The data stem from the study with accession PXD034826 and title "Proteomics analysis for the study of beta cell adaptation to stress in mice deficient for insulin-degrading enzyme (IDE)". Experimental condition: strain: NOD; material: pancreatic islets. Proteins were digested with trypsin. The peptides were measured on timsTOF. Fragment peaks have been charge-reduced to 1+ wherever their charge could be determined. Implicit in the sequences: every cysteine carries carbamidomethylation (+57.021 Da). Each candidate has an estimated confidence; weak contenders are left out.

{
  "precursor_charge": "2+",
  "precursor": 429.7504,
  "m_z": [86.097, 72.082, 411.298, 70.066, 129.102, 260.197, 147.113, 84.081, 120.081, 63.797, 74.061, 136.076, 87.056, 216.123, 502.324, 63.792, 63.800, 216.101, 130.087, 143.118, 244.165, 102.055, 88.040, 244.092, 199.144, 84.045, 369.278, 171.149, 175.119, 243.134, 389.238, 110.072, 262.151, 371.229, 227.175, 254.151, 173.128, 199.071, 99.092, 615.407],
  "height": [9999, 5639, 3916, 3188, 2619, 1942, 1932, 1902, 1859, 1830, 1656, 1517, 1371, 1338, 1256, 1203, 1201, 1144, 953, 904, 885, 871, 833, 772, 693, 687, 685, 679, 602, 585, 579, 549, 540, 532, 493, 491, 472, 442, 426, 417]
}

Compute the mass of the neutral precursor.
That works out to 857.486 Da: (m/z − 1.00728) × 2.

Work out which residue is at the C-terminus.
Lysine, K.

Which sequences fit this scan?
1. NELLEIK - 0.95

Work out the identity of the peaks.
m/z 84.045: imm E-H2O
m/z 84.081: imm K-NH3
m/z 86.097: imm L/I
m/z 87.056: a1
m/z 102.055: imm E
m/z 129.102: y1-H2O
m/z 130.087: y1-NH3
m/z 147.113: y1
m/z 216.101: a2
m/z 244.092: b2
m/z 260.197: y2
m/z 371.229: y3-H2O
m/z 389.238: y3
m/z 502.324: y4
m/z 615.407: y5